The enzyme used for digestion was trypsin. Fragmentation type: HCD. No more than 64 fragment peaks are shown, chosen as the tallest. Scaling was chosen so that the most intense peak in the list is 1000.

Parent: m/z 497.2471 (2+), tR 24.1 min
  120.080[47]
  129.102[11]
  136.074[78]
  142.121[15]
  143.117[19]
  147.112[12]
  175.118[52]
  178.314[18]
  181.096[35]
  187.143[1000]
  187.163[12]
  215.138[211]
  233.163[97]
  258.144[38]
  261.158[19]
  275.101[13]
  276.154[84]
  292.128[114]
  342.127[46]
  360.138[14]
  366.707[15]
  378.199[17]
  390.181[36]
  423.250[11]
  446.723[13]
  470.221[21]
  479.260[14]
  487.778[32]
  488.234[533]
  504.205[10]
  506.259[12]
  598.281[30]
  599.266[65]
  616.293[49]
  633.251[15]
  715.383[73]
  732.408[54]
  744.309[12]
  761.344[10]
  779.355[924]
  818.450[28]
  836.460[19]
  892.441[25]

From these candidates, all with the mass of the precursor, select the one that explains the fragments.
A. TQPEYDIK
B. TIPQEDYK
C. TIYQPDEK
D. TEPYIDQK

Best fit: C
Matches (b and y ions) = 3 for A, 6 for B, 11 for C and 3 for D.

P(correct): 0.99
Assignments: y1-H2O at 129.102; immonium Y at 136.074; y1 at 147.112; a2 at 187.143; b2 at 215.138; y2-H2O at 258.144; y2 at 276.154; internal YQ at 292.128; internal PDE at 342.127; b3 at 378.199; y6(2+) at 390.181; y7(2+) at 446.723; y4-H2O at 470.221; y4 at 488.234; internal YQPD at 504.205; b4 at 506.259; y5-H2O at 598.281; y5-NH3 at 599.266; y5 at 616.293; y6-H2O at 761.344; y6 at 779.355; y7 at 892.441